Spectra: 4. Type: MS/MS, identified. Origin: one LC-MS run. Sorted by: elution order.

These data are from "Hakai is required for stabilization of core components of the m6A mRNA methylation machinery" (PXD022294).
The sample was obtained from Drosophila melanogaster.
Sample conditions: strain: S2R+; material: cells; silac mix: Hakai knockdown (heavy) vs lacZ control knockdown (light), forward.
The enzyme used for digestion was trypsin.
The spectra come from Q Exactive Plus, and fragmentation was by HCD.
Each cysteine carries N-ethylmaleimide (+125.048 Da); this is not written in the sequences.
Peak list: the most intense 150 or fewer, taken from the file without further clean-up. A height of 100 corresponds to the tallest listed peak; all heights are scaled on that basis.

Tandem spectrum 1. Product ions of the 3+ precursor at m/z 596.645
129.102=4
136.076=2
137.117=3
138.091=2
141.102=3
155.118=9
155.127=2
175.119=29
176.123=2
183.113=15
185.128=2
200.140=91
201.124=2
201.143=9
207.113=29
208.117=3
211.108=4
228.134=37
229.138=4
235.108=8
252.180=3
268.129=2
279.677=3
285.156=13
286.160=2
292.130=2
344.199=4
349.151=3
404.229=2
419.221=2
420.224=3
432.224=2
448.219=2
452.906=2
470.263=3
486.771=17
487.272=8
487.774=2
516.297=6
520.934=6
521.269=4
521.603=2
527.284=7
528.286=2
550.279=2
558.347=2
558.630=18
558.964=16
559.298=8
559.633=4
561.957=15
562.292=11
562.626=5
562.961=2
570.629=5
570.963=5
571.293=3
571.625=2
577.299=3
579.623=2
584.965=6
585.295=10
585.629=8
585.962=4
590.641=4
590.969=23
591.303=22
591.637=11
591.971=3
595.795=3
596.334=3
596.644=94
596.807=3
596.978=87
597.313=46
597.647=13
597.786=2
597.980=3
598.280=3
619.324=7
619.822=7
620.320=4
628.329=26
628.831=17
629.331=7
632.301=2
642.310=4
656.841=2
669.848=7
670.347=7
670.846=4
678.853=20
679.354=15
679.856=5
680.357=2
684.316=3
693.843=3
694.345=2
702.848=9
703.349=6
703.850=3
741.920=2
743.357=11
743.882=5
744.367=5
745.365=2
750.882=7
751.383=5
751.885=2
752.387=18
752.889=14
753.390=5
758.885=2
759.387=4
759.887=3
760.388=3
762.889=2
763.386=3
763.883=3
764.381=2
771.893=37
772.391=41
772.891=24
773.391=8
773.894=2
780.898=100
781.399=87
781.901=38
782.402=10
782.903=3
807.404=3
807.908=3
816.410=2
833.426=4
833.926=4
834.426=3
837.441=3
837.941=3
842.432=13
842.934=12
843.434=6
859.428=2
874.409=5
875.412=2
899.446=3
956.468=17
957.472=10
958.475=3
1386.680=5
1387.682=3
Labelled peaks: 175.119 = y1 +R | 558.347 = y4 +NIR | 279.677 = y4^2 | 344.199 = y5^2 +E | 486.771 = y7^2 +RE | 628.329 = y10^2 +PAD | 678.853 = y11^2 +T | 752.387 = y12^2 +F | 780.898 = y13^2 +G | 520.934 = y13^3 | 837.441 = y14^2 +L | 558.630 = y14^3 | 228.134 = b2 +NL | 285.156 = b3 +G | 432.224 = b4 +F | 807.404 = b14^2 | 619.324 = y10-18^2 | 669.848 = y11-18^2 | 771.893 = y13-18^2 | 772.391 = y13-17^2 | 211.108 = b2-17 | 268.129 = b3-17 | 200.140 = a2 | 404.229 = a4 | 590.641 = prec-18^3 | 590.969 = prec-17^3 | 596.644 = prec^3 | 176.123 = y1+i | 201.143 = a2+i | 229.138 = b2+i | 286.160 = b3+i | 487.272 = y7^2+i | 487.774 = y7^2+2i | 521.269 = y13^3+i | 521.603 = y13^3+2i | 558.964 = y14^3+i | 559.298 = y14^3+2i | 559.633 = y14^3+3i | 591.303 = prec-17^3+i | 591.637 = prec-17^3+2i | 591.971 = prec-17^3+3i | 596.978 = prec^3+i | 597.313 = prec^3+2i | 597.647 = prec^3+3i | 619.822 = y10-18^2+i | 620.320 = y10-18^2+2i | 628.831 = y10^2+i | 629.331 = y10^2+2i | 670.347 = y11-18^2+i | 670.846 = y11-18^2+2i | 679.354 = y11^2+i | 679.856 = y11^2+2i | 680.357 = y11^2+3i | 752.889 = y12^2+i | 753.390 = y12^2+2i | 772.891 = y13-17^2+i | 773.391 = y13-17^2+2i | 773.894 = y13-17^2+3i | 781.399 = y13^2+i | 781.901 = y13^2+2i | 782.402 = y13^2+3i | 807.908 = b14^2+i | 837.941 = y14^2+i
Rank 1: NLGFTPADREENIRR [99%]
Bond coverage: 9 of 14
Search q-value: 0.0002
Order taken from the database: P6-D8, R9-E10, N12-R14

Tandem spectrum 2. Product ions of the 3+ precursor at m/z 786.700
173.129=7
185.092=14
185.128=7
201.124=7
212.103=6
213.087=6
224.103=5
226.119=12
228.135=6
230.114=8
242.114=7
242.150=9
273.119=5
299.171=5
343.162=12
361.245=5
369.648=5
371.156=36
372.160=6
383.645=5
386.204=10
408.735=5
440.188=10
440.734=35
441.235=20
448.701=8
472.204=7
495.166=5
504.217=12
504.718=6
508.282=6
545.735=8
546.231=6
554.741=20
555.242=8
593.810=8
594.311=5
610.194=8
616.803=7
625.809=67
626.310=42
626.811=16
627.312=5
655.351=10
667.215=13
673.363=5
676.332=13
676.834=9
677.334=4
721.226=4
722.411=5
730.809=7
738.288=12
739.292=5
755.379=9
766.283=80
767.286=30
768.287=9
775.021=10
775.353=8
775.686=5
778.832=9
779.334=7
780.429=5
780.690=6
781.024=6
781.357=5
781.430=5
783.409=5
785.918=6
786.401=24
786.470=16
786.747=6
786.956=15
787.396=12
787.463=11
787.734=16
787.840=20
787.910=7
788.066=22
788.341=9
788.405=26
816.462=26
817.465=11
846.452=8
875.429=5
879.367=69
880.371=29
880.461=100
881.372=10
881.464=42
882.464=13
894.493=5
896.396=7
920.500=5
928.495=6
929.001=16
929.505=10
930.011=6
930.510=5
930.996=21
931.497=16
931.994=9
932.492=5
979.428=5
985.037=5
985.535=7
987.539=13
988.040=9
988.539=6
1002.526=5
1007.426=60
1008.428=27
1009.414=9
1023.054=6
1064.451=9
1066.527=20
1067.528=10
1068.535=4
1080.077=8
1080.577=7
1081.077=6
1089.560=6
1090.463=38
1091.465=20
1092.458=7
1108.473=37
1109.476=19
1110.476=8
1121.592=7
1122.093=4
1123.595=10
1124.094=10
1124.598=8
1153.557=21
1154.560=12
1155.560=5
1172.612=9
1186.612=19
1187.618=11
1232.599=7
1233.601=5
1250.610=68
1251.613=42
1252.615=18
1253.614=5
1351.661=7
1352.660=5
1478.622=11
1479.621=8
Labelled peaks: 361.245 = y3 +TIK | 508.282 = y4 +M[Oxidation] | 655.351 = y5 +F | 783.409 = y6 +Q | 880.461 = y7 +P | 440.734 = y7^2 | 1066.527 = y9 +GE | 1153.557 = y10 +S | 1250.610 = y11 +P | 625.809 = y11^2 | 1351.661 = y12 +T | 676.332 = y12^2 | 495.166 = b3 +CEH | 610.194 = b4 +D | 667.215 = b5 +G | 766.283 = b6 +V | 383.645 = b6^2 | 879.367 = b7 +L | 440.188 = b7^2 | 1007.426 = b8 +Q | 504.217 = b8^2 | 1108.473 = b9 +T | 554.741 = b9^2 | 1478.622 = b13 | 816.462 = y7-64 | 408.735 = y7-64^2 | 1002.526 = y9-64 | 1089.560 = y10-64 | 1186.612 = y11-64 | 1232.599 = y11-18 | 593.810 = y11-64^2 | 616.803 = y11-18^2 | 1090.463 = b9-18 | 545.735 = b9-18^2 | 730.809 = b13-18^2 | 738.288 = a6 | 979.428 = a8 | 780.690 = prec-18^3 | 185.092 = internal-PS | 212.103 = internal-QT-18 | 224.103 = internal-PSG-18 | 226.119 = internal-PQ | 230.114 = internal-QT | 242.114 = internal-PSG | 242.150 = internal-LQ | 343.162 = internal-TPSG | 371.156 = internal-PSGE | 372.160 = internal-PSGE+i | 441.235 = y7^2+i | 504.718 = b8^2+i | 555.242 = b9^2+i | 594.311 = y11-64^2+i | 626.310 = y11^2+i | 626.811 = y11^2+2i | 627.312 = y11^2+3i | 676.834 = y12^2+i | 677.334 = y12^2+2i | 739.292 = a6+i | 767.286 = b6+i | 768.287 = b6+2i | 781.024 = prec-18^3+i | 781.357 = prec-18^3+2i | 817.465 = y7-64+i | 880.371 = b7+i | 881.372 = b7+2i | 881.464 = y7+i | 882.464 = y7+2i | 1008.428 = b8+i | 1067.528 = y9+i | 1068.535 = y9+2i | 1091.465 = b9-18+i | 1109.476 = b9+i | 1110.476 = b9+2i | 1154.560 = y10+i | 1155.560 = y10+2i | 1187.618 = y11-64+i | 1233.601 = y11-18+i | 1251.613 = y11+i | 1252.615 = y11+2i | 1253.614 = y11+3i | 1352.660 = y12+i | 1479.621 = b13+i
Rank 1: CEHDGVLQTPSGEPQFM[Oxidation]TIK [99%]
Bond coverage: 14 of 19
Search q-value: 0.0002
Order taken from the database: C1-H3, G12-E13, T18-K20

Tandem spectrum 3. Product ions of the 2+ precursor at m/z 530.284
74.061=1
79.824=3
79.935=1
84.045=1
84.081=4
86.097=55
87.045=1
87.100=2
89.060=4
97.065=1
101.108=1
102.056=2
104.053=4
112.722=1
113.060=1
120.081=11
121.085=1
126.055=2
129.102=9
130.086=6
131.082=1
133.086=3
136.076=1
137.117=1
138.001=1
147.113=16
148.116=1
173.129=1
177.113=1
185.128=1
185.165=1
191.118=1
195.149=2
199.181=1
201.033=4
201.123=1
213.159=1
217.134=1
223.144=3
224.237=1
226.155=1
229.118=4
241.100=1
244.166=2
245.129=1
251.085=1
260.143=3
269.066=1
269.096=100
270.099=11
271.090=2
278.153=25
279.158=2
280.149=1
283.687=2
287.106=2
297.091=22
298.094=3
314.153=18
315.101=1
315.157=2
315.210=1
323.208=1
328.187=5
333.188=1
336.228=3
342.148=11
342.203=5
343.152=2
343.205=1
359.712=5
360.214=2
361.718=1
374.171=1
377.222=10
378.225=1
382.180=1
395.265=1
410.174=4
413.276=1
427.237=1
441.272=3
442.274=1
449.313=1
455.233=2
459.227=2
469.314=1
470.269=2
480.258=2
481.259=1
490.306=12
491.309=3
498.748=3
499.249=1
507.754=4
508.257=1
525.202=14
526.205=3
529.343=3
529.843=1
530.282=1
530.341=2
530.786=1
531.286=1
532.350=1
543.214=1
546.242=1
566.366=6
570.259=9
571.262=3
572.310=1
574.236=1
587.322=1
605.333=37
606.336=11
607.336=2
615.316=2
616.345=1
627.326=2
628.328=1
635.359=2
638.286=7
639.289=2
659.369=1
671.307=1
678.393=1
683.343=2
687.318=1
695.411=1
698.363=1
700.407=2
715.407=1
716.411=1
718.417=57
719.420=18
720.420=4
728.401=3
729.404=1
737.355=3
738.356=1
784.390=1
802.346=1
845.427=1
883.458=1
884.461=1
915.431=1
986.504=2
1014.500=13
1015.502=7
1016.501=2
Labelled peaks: 147.113 = y1 +K | 278.153 = y2 +M | 377.222 = y3 +V | 490.306 = y4 +L | 605.333 = y5 +D | 718.417 = y6 +I | 359.712 = y6^2 | 342.148 = b2 +CI | 455.233 = b3 +I | 570.259 = b4 +D | 683.343 = b5 +L | 129.102 = y1-18 | 130.086 = y1-17 | 260.143 = y2-18 | 587.322 = y5-18 | 700.407 = y6-18 | 314.153 = a2 | 427.237 = a3 | 530.282 = prec^2 | 185.165 = internal-LV-28 | 201.123 = internal-ID-28 | 213.159 = internal-LV | 229.118 = internal-ID | 328.187 = internal-DLV | 342.203 = internal-IID | 441.272 = internal-IDLV | 459.227 = internal-DLVM | 84.081 = imm K-17 | 86.097 = imm L/I | 101.108 = imm K | 104.053 = imm M | 87.100 = imm L/I+i | 148.116 = y1+i | 279.158 = y2+i | 315.157 = a2+i | 343.152 = b2+i | 343.205 = internal-IID+i | 360.214 = y6^2+i | 378.225 = y3+i | 442.274 = internal-IDLV+i | 491.309 = y4+i | 530.786 = prec^2+i | 531.286 = prec^2+2i | 571.262 = b4+i | 606.336 = y5+i | 607.336 = y5+2i | 719.420 = y6+i | 720.420 = y6+2i
Rank 1: CIIDLVMK [99%]
Bond coverage: 6 of 7
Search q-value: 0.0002
Order taken from the database: C1-I2

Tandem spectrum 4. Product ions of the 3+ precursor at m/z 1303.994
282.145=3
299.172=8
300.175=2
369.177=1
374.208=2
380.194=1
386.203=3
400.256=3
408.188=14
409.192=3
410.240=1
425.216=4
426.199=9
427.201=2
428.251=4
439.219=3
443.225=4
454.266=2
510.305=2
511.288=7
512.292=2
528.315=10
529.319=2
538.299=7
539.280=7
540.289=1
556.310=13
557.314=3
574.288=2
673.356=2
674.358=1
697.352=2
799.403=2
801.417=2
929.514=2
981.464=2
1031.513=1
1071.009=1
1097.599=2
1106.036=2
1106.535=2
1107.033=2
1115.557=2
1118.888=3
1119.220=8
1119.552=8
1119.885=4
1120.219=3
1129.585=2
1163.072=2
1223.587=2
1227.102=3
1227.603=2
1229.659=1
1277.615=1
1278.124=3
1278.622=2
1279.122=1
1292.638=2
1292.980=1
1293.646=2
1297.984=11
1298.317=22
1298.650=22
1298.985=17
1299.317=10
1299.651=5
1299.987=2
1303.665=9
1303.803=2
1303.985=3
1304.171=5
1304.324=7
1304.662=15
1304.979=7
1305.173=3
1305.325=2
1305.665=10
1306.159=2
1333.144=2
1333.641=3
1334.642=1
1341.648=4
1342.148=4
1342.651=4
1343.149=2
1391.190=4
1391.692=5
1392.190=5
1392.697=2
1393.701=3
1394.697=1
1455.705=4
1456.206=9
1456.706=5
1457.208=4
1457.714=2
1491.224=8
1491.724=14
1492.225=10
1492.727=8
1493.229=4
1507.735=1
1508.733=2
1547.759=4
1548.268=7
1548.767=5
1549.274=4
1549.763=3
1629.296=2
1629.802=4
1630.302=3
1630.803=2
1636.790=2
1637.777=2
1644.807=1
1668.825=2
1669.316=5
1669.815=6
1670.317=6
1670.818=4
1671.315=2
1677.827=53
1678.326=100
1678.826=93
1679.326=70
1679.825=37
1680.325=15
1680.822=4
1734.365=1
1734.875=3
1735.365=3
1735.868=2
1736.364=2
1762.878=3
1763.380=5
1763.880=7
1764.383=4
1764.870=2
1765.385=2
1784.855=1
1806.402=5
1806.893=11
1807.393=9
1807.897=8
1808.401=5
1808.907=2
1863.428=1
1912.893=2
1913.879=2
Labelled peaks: 439.219 = y3 +YEK | 981.464 = y8 | 1223.587 = y10 +LE | 1393.701 = y12 +GI | 697.352 = y12^2 | 1507.735 = y13 +N | 1636.790 = y14 +E | 1912.893 = y16 +EF | 1106.036 = y19^2 +ANI | 1227.102 = y21^2 +EL | 1277.615 = y22^2 +T | 1341.648 = y23^2 +Q | 1391.190 = y24^2 +V | 1455.705 = y25^2 +E | 1491.224 = y26^2 +A | 1547.759 = y27^2 +L | 1629.296 = y28^2 +Y | 1677.827 = y29^2 +P | 1734.365 = y30^2 +L | 1762.878 = y31^2 +G | 1806.402 = y32^2 +S | 299.172 = b3 +QGL | 386.203 = b4 +S | 443.225 = b5 +G | 556.310 = b6 +L | 929.514 = b9 +PYL | 1129.585 = b11 +AE | 1333.144 = y23-17^2 | 1668.825 = y29-18^2 | 1669.316 = y29-17^2 | 282.145 = b3-17 | 369.177 = b4-17 | 425.216 = b5-18 | 426.199 = b5-17 | 538.299 = b6-18 | 539.280 = b6-17 | 799.403 = b8-17 | 528.315 = a6 | 1297.984 = prec-18^3 | 1303.985 = prec^3 | 374.208 = internal-LPY | 574.288 = internal-PYLAE | 673.356 = internal-PYLAEV | 300.175 = b3+i | 427.201 = b5-17+i | 529.319 = a6+i | 557.314 = b6+i | 674.358 = internal-PYLAEV+i | 1106.535 = y19^2+i | 1107.033 = y19^2+2i | 1227.603 = y21^2+i | 1278.124 = y22^2+i | 1278.622 = y22^2+2i | 1279.122 = y22^2+3i | 1298.317 = prec-18^3+i | 1298.650 = prec-18^3+2i | 1298.985 = prec-18^3+3i | 1304.324 = prec^3+i | 1304.662 = prec^3+2i | 1333.641 = y23-17^2+i | 1342.148 = y23^2+i | 1342.651 = y23^2+2i | 1343.149 = y23^2+3i | 1391.692 = y24^2+i | 1392.190 = y24^2+2i | 1392.697 = y24^2+3i | 1394.697 = y12+i | 1456.206 = y25^2+i | 1456.706 = y25^2+2i | 1457.208 = y25^2+3i | 1491.724 = y26^2+i | 1492.225 = y26^2+2i | 1492.727 = y26^2+3i | 1508.733 = y13+i | 1548.268 = y27^2+i | 1548.767 = y27^2+2i | 1549.274 = y27^2+3i | 1629.802 = y28^2+i | 1630.302 = y28^2+2i | 1630.803 = y28^2+3i | 1669.815 = y29-17^2+i | 1670.317 = y29-17^2+2i | 1670.818 = y29-17^2+3i | 1678.326 = y29^2+i | 1678.826 = y29^2+2i | 1679.326 = y29^2+3i | 1734.875 = y30^2+i | 1735.365 = y30^2+2i | 1735.868 = y30^2+3i | 1763.380 = y31^2+i | 1763.880 = y31^2+2i | 1764.383 = y31^2+3i | 1806.893 = y32^2+i | 1807.393 = y32^2+2i | 1807.897 = y32^2+3i
Rank 1: QGLSGLPYLAEVQTELANIEFENGILEAAREDYEK [99%]
Bond coverage: 20 of 34
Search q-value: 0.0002
Order taken from the database: Q1-L3, E15-L16, A17-I19, E20-F21, G24-I25, L26-E27, A28-D32, Y33-K35